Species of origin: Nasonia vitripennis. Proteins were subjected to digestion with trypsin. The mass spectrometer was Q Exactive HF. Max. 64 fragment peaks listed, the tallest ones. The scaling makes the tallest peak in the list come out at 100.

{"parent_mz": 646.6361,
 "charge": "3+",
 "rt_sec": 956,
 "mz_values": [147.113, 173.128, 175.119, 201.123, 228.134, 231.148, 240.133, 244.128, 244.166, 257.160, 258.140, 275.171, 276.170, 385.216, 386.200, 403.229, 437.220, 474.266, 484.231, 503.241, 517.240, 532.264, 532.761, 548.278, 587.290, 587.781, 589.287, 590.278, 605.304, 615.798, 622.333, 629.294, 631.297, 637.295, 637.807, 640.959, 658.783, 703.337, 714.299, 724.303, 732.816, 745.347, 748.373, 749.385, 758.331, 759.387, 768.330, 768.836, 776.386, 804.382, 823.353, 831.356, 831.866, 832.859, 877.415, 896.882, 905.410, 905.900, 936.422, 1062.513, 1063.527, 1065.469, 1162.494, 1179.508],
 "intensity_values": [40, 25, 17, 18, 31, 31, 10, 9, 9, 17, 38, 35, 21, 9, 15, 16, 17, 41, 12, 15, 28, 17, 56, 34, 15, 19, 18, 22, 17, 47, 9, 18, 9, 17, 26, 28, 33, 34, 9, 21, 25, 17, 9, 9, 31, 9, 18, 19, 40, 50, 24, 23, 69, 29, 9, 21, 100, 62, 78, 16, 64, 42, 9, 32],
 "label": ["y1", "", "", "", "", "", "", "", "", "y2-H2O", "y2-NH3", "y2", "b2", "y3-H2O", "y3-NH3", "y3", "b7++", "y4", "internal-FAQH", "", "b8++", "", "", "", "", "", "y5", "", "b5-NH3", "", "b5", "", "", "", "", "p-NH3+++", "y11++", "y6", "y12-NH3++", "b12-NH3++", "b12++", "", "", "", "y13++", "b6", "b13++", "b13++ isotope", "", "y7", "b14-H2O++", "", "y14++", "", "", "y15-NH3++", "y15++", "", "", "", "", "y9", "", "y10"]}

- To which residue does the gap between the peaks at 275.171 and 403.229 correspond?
  The gap amounts to 128.058; the matching residue is glutamine (Q) at residue mass 128.059.

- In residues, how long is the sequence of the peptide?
  16 residues.

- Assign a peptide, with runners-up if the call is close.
  KFFAQHNC[+57.0215]TTNDAQQK (0.99)

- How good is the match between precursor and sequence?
  The calculated m/z comes out at 646.6356, for an error of +0.8 ppm.

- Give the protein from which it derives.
  Arf-GAP domain-containing protein (100119166, A0A7M7IPK8), residues 91 to 106.